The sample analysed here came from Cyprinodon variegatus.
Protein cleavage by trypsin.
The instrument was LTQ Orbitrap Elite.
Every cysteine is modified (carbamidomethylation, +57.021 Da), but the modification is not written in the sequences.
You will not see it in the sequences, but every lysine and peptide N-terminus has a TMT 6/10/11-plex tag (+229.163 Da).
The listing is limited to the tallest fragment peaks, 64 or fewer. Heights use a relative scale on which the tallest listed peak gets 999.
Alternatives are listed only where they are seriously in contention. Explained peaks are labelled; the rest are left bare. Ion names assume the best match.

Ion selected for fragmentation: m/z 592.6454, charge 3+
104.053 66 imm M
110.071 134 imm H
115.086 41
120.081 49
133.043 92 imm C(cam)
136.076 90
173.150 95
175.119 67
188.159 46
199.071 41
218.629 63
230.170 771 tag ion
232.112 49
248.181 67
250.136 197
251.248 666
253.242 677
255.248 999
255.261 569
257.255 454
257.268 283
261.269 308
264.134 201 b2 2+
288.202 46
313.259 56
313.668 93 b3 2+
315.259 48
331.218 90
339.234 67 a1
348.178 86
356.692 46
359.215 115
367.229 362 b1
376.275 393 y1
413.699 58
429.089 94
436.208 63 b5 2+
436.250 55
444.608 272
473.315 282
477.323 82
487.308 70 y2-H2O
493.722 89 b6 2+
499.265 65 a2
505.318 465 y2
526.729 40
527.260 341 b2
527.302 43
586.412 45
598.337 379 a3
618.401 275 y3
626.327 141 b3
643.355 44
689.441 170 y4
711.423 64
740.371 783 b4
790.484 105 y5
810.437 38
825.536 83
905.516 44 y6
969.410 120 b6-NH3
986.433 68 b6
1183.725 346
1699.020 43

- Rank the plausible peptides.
    HCVNMDTALEK, firm

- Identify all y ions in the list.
  y1, y2, y3, y4, y5 and y6.

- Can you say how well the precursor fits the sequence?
  Computed m/z 592.6443, giving +1.8 ppm error.

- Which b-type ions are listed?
  b1, b2, b3, b4, b5 and b6.